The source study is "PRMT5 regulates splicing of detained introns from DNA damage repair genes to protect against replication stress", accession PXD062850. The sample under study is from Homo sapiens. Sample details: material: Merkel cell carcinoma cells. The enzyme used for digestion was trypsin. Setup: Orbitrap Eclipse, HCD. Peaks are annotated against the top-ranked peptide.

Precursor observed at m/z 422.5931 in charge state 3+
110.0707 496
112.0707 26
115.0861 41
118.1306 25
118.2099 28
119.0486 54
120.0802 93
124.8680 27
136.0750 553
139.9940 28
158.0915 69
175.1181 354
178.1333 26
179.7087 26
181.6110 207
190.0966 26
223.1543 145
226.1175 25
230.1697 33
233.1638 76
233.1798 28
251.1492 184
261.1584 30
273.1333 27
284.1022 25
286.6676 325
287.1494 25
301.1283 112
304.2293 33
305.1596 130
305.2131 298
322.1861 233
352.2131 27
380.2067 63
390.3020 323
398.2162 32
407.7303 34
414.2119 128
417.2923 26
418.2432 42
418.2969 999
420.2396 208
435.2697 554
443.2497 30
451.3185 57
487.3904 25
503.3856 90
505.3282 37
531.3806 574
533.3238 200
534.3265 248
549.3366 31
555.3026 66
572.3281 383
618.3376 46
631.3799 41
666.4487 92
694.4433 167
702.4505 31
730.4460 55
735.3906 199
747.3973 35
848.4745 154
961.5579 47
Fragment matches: 175.1181 -> y1 +R | 322.1861 -> y2 +F | 435.2697 -> y3 +L | 572.3281 -> y4 +H | 286.6676 -> y4²⁺ | 735.3906 -> y5 +Y | 848.4745 -> y6 +L | 418.2969 -> b1 +[+304.2071]-L | 531.3806 -> b2 +L | 694.4433 -> b3 +Y | 158.0915 -> y1-NH3 | 305.1596 -> y2-NH3 | 418.2432 -> y3-NH3 | 555.3026 -> y4-NH3 | 390.3020 -> a1 | 503.3856 -> a2 | 666.4487 -> a3 | 223.1543 -> internal HL-CO | 233.1638 -> internal LF-CO | 251.1492 -> internal HL | 261.1584 -> internal LF | 273.1333 -> internal YH-CO | 301.1283 -> internal YH | 398.2162 -> internal HLF | 414.2119 -> internal LYH | 110.0707 -> H immonium | 120.0802 -> F immonium | 136.0750 -> Y immonium | 305.2131 -> intact tag
Proposed sequence: [+304.2071]-LLYHLFR
Probability: 99%
Monoisotopic mass: 1264.7617 Da
Error: -3.3 ppm
Explained intensity: 78%
Backbone bonds with an ion: 6 of 6
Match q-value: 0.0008
Organism: Homo sapiens
Precursor neutral mass: 1264.757 Da